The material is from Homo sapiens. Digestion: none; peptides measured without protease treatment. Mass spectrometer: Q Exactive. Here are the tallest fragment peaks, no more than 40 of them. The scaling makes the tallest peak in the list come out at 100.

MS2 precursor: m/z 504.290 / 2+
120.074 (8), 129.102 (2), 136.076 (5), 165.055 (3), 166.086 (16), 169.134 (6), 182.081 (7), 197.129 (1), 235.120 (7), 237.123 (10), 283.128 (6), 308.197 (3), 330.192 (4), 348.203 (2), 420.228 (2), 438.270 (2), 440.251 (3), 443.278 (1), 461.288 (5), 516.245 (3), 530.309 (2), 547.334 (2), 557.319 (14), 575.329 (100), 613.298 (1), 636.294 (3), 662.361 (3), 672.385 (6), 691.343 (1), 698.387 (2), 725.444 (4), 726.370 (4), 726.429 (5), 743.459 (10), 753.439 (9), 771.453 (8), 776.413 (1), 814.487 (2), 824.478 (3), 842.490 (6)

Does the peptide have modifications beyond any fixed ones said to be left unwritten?
Modifications to report: none.

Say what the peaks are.
166.086 y1; 169.134 internal-PV-28; 197.129 internal-PV; 235.120 b2; 237.123 y2; 330.192 b3-18; 348.203 b3; 438.270 internal-PLIN; 443.278 b4-18; 461.288 b4; 547.334 a5; 557.319 b5-18; 575.329 b5; 672.385 b6; 743.459 a7; 753.439 b7-18; 771.453 b7; 824.478 b8-18; 842.490 b8

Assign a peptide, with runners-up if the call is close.
HPLINPVAF 99%

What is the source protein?
Ankyrin repeat and BTB/POZ domain-containing protein 1 (ABTB1, Q969K4), residues 158 to 166.

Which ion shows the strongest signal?
m/z 575.329: b5, the first 5 residues (HPLIN), charge 1+.